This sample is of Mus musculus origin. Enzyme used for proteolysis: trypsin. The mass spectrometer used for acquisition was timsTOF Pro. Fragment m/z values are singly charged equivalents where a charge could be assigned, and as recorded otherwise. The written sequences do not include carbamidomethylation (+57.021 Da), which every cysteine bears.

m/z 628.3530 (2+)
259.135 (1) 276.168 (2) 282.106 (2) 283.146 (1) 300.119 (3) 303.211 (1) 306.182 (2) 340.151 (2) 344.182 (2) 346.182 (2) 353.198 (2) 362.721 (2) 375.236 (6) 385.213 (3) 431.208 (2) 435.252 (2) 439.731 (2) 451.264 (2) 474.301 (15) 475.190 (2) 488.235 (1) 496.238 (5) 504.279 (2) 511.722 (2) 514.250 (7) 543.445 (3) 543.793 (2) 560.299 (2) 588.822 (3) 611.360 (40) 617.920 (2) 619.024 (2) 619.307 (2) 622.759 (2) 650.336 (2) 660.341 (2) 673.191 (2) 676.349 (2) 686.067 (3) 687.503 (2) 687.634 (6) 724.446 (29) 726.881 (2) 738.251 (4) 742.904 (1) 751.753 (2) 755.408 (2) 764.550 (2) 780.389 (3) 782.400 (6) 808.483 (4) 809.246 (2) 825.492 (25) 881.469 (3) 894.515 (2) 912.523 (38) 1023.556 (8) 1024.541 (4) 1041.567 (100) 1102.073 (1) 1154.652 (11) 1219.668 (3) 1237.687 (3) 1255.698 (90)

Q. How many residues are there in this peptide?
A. Number of residues: 11.

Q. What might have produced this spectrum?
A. TIESTIHVVTR
Confidence: high

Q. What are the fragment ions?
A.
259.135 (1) [?] 276.168 (2) [y2] 282.106 (2) [?] 283.146 (1) [?] 300.119 (3) [?] 303.211 (1) [?] 306.182 (2) [y5^2] 340.151 (2) [?] 344.182 (2) [b3] 346.182 (2) [?] 353.198 (2) [?] 362.721 (2) [y6^2] 375.236 (6) [y3] 385.213 (3) [?] 431.208 (2) [b4] 435.252 (2) [?] 439.731 (2) [?] 451.264 (2) [internal TIHV] 474.301 (15) [y4] 475.190 (2) [?] 488.235 (1) [?] 496.238 (5) [?] 504.279 (2) [?] 511.722 (2) [?] 514.250 (7) [b5-18] 543.445 (3) [?] 543.793 (2) [?] 560.299 (2) [?] 588.822 (3) [?] 611.360 (40) [y5] 617.920 (2) [?] 619.024 (2) [?] 619.307 (2) [?] 622.759 (2) [?] 650.336 (2) [?] 660.341 (2) [?] 673.191 (2) [?] 676.349 (2) [?] 686.067 (3) [?] 687.503 (2) [?] 687.634 (6) [?] 724.446 (29) [y6] 726.881 (2) [?] 738.251 (4) [?] 742.904 (1) [?] 751.753 (2) [?] 755.408 (2) [?] 764.550 (2) [?] 780.389 (3) [?] 782.400 (6) [b7] 808.483 (4) [?] 809.246 (2) [?] 825.492 (25) [y7] 881.469 (3) [b8] 894.515 (2) [y8-18] 912.523 (38) [y8] 1023.556 (8) [y9-18] 1024.541 (4) [y9-17] 1041.567 (100) [y9] 1102.073 (1) [?] 1154.652 (11) [y10] 1219.668 (3) [?] 1237.687 (3) [?] 1255.698 (90) [parent]

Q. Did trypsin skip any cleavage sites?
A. It has none.

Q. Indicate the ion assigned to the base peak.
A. Assignment for m/z 1041.567: y9, i.e. the last 9 residues (ESTIHVVTR), charge 1+.

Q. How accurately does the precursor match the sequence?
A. Calculation gives m/z 628.3539, hence an error of -1.4 ppm.